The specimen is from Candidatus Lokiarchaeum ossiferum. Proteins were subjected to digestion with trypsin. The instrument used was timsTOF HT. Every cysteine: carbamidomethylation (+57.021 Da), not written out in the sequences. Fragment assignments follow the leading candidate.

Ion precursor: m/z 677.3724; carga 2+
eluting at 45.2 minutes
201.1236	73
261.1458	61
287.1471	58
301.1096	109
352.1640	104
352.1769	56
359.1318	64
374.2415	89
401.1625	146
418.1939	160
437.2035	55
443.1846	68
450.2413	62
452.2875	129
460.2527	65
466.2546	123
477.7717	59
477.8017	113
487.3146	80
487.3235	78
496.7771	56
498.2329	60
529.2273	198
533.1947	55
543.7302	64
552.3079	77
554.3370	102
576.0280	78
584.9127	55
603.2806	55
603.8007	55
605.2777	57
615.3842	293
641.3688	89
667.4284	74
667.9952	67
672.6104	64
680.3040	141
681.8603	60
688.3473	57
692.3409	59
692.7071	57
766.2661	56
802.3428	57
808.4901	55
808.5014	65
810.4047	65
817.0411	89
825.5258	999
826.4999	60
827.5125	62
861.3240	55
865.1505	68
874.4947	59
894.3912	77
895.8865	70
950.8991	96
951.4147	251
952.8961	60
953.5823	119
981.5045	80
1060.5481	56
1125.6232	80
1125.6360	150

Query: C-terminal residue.
That is lysine (K).

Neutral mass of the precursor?
1352.730 Da; that is (m/z − 1.00728) times 2.

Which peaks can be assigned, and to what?
374.2415 = y3 +LNK; 487.3235 = y4 +I; 615.3842 = y5 +Q; 825.5258 = y7 +PI; 953.5823 = y8 +Q; 1125.6232 = y10 +GD; 401.1625 = b4; 529.2273 = b5 +Q; 808.4901 = y7-NH3; 201.1236 = a2; 452.2875 = internal PIQI

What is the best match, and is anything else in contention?
  DLGDQPIQILNK, high, 99%

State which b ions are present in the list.
b4 and b5.

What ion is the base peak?
What appears at m/z 825.5258 is y7, namely the last 7 residues (PIQILNK), charge 1+.